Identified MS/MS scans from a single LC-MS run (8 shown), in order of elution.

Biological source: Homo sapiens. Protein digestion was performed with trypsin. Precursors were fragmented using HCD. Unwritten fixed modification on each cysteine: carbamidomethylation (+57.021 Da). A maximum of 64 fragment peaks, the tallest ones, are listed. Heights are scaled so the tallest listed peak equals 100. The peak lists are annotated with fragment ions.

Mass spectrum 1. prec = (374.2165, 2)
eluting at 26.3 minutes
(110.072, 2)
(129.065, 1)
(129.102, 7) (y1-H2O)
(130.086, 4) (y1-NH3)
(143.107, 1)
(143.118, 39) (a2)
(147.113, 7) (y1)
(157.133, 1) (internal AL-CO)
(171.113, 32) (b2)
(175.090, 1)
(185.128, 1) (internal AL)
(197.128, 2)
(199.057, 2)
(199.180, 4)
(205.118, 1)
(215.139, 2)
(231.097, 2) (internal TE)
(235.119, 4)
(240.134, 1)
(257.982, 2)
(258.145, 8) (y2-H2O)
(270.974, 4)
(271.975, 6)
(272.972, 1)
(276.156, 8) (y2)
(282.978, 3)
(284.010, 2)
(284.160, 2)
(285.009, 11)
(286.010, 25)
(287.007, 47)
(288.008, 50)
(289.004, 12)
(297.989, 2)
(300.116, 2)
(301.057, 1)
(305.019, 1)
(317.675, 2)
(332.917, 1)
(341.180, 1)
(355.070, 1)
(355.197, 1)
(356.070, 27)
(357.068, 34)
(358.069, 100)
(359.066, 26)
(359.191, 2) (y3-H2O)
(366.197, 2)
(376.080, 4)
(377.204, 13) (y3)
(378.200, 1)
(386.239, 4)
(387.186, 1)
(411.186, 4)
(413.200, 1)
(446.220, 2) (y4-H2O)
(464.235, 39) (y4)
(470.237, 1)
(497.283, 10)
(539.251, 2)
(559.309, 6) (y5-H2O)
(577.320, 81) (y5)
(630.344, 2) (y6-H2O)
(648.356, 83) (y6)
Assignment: VALSTEK (prob. 99%)
Modifications: none; Elemental formula: C32H58N8O12; Theoretical neutral mass: 746.4174 Da; Share of listed intensity explained: 45%; Bond coverage: 6 of 6; Protein: Centrosomal protein kizuna (KIZ, Q2M2Z5); Residues: 421-427; Neutral mass: 746.418 Da

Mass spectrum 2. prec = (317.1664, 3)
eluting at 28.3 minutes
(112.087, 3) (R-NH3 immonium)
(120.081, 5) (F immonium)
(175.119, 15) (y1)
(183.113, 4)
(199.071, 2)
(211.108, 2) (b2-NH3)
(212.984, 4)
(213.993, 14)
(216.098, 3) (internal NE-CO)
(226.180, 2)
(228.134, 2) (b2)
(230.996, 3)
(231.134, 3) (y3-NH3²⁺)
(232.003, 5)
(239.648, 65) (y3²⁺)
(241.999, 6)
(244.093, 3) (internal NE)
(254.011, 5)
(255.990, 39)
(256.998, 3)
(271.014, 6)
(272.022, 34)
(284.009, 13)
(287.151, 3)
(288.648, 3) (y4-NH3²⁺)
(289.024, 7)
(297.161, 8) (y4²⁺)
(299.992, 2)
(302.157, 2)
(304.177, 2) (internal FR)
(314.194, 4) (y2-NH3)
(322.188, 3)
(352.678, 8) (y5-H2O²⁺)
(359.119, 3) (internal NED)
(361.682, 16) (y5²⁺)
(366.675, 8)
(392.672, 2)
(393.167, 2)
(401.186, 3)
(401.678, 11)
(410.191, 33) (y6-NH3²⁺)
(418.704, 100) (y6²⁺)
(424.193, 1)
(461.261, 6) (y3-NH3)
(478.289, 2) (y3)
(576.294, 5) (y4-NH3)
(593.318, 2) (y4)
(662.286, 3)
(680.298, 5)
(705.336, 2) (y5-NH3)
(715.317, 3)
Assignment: LNEDFRR (prob. 99%)
Modifications: none; Elemental formula: C40H64N14O13; Theoretical neutral mass: 948.4777 Da; Share of listed intensity explained: 60%; Bond coverage: 5 of 6; Protein: Sodium channel and clathrin linker 1 (SCLT1, Q96NL6); Residues: 15-21; Neutral mass: 948.477 Da

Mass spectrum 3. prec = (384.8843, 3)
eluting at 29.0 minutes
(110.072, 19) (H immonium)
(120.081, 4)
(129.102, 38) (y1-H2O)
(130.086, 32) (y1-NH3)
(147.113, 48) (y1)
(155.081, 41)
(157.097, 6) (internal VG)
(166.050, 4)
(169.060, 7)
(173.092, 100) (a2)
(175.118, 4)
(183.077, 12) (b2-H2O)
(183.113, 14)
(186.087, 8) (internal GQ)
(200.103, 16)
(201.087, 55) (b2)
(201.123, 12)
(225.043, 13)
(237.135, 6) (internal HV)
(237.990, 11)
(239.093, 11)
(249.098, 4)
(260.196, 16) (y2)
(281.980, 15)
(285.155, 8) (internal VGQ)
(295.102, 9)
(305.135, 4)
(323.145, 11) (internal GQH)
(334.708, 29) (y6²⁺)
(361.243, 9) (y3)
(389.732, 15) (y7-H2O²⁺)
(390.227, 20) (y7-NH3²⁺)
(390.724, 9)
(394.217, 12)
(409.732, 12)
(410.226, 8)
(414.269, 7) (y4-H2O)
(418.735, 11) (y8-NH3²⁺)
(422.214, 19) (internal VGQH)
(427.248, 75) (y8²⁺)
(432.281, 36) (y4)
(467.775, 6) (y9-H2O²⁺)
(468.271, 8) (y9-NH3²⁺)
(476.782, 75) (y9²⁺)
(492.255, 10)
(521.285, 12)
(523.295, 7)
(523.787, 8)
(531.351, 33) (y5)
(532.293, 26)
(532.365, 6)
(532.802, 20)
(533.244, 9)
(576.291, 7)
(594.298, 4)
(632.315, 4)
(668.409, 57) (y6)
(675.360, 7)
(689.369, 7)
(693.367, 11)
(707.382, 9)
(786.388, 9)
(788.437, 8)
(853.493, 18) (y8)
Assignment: AQ(deam)VGQHVATLK (prob. 98%)
Modifications: deamidation on Q2; Elemental formula: C50H85N15O16; Theoretical neutral mass: 1151.6299 Da; Share of listed intensity explained: 68%; Bond coverage: 8 of 10; Protein: Centrosomal protein kizuna (KIZ, Q2M2Z5); Residues: 463-473; Neutral mass: 1151.631 Da

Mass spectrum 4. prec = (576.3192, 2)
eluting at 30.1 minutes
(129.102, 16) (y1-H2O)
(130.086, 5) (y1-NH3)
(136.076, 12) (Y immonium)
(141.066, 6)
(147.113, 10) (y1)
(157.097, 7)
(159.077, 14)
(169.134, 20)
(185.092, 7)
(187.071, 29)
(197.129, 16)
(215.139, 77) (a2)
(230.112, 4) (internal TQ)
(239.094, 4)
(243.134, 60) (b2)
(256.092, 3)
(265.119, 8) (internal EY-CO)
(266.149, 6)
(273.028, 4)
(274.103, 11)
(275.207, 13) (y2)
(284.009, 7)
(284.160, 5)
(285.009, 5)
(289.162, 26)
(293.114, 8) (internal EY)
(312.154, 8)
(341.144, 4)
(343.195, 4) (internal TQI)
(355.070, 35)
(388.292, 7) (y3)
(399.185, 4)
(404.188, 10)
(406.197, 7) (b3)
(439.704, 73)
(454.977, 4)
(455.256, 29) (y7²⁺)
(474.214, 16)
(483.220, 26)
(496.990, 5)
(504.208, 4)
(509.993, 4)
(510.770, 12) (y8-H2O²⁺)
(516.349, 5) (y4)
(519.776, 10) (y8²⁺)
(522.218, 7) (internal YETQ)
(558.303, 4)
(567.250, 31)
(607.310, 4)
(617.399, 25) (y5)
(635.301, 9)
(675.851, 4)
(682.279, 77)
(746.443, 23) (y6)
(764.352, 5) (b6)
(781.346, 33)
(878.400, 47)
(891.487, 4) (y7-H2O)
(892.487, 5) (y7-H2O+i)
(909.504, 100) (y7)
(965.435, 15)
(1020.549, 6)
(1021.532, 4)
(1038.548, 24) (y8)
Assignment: LEYETQIKK (prob. 99%)
Modifications: none; Elemental formula: C52H86N12O17; Theoretical neutral mass: 1150.6234 Da; Share of listed intensity explained: 45%; Bond coverage: 8 of 8; Protein: Centrosomal protein kizuna (KIZ, Q2M2Z5); Residues: 106-114; Neutral mass: 1150.624 Da

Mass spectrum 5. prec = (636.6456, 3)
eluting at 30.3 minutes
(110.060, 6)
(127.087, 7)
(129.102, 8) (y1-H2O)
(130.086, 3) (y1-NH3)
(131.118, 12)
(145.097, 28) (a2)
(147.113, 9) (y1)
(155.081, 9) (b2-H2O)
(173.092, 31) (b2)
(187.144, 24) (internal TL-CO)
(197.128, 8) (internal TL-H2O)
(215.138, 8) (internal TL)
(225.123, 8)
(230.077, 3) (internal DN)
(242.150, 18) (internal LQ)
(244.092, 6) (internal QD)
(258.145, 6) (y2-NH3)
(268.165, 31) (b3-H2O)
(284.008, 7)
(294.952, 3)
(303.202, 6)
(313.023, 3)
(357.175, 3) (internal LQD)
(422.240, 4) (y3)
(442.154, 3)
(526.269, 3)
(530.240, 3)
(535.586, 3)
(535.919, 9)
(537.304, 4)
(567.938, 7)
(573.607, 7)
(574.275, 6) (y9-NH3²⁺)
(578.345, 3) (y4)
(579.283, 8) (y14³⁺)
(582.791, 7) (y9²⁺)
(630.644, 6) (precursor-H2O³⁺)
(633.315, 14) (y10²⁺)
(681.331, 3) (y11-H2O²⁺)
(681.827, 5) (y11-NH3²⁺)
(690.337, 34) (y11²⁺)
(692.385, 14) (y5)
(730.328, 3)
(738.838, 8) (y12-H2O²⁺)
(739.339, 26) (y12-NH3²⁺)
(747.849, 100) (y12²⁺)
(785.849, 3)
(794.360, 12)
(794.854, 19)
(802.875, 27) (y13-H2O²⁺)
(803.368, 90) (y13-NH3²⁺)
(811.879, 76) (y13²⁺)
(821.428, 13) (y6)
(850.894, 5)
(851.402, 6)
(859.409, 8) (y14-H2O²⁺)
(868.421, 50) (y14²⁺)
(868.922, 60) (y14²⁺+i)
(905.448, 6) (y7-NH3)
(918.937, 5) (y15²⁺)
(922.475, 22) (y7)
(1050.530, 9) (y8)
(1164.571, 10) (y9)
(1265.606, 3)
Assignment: ATLQDNTNQTENRFQK (prob. 99%)
Modifications: none; Elemental formula: C78H126N26O30; Theoretical neutral mass: 1906.9133 Da; Share of listed intensity explained: 85%; Bond coverage: 14 of 15; Protein: Centrosomal protein kizuna (KIZ, Q2M2Z5); Residues: 570-585; Neutral mass: 1906.915 Da

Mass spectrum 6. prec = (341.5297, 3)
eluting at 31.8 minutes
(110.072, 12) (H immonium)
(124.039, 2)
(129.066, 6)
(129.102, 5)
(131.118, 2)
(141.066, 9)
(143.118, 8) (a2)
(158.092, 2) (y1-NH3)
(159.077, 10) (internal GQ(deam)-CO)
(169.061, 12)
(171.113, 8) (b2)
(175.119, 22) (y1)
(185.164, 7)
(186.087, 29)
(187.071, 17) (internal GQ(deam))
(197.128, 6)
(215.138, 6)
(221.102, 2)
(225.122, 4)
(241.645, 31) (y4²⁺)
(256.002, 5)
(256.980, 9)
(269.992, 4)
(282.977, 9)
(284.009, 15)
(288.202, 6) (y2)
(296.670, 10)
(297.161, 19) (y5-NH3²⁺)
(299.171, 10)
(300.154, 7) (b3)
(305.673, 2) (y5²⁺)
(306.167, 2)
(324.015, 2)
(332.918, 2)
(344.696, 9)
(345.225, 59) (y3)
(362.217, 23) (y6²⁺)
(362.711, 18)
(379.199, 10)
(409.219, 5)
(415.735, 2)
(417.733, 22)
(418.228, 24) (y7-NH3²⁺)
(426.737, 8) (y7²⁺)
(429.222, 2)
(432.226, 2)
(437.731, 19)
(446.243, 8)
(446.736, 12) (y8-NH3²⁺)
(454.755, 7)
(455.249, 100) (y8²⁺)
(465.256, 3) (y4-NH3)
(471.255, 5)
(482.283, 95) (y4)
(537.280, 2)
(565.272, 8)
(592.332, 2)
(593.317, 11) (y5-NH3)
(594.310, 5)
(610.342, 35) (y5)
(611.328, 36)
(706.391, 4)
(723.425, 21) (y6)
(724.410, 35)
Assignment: LGQ(deam)LQHGLR (prob. 85%); or LGQLQ(deam)HGLR (prob. 15%)
Localization is not certain.
Modifications: deamidation on Q3; Elemental formula: C44H75N15O13; Theoretical neutral mass: 1021.5669 Da; Share of listed intensity explained: 60%; Bond coverage: 8 of 8; Protein: Centrosomal protein kizuna (KIZ, Q2M2Z5); Residues: 20-28; Neutral mass: 1021.567 Da

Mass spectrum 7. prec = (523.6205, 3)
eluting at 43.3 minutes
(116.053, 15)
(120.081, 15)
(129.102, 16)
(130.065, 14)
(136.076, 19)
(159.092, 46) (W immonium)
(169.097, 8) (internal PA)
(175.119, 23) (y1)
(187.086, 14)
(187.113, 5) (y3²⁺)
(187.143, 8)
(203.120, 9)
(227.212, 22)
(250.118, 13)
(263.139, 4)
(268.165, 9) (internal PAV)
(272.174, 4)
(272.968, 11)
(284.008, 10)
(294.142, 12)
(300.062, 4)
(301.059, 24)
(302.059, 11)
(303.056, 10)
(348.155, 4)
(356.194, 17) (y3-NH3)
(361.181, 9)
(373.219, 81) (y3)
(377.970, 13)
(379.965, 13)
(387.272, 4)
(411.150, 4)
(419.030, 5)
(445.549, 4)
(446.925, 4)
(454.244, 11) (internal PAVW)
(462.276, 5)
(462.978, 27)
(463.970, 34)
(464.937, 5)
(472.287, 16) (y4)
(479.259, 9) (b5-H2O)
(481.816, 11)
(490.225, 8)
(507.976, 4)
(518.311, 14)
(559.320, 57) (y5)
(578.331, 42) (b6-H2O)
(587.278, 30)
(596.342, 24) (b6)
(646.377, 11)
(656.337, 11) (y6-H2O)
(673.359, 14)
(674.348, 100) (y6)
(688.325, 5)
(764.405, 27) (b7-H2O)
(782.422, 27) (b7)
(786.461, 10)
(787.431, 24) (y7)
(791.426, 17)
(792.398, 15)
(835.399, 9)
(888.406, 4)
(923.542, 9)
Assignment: EAKPAVWLN(deam)SVPTR (prob. 99%)
Modifications: deamidation on N9; Elemental formula: C71H113N19O21; Theoretical neutral mass: 1567.8358 Da; Share of listed intensity explained: 50%; Bond coverage: 7 of 13; Protein: Centrosomal protein kizuna (KIZ, Q2M2Z5); Residues: 522-535; Neutral mass: 1567.840 Da

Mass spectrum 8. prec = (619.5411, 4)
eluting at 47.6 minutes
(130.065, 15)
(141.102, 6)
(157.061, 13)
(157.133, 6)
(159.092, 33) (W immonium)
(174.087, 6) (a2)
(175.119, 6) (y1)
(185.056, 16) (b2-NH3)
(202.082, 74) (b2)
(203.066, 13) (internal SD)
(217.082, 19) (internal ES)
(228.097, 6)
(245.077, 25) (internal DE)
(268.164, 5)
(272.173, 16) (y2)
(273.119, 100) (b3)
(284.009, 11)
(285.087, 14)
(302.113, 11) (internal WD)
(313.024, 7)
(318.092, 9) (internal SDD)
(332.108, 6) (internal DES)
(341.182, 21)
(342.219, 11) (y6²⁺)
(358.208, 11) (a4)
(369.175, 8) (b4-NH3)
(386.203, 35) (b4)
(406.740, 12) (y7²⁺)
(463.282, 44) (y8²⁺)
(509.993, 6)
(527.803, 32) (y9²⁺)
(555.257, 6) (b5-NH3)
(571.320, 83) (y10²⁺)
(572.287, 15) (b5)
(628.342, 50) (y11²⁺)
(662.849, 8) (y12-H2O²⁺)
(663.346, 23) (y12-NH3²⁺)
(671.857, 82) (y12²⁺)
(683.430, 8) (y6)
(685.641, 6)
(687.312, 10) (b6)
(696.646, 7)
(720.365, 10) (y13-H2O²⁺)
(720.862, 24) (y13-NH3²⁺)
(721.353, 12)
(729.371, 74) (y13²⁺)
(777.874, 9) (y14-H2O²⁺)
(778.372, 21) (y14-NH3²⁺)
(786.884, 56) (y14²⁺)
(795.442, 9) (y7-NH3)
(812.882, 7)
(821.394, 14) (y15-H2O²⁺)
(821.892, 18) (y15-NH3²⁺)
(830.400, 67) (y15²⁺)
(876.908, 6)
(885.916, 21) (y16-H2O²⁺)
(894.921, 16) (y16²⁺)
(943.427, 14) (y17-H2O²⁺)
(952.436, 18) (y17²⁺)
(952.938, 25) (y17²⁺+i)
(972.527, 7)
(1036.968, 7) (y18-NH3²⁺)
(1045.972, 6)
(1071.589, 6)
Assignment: SNALWDESDDSNSEIEAALRPR (prob. 99%)
Modifications: none; Elemental formula: C102H159N31O41; Theoretical neutral mass: 2474.1310 Da; Share of listed intensity explained: 88%; Bond coverage: 17 of 21; Protein: Centrosomal protein kizuna (KIZ, Q2M2Z5); Residues: 640-661; Neutral mass: 2474.135 Da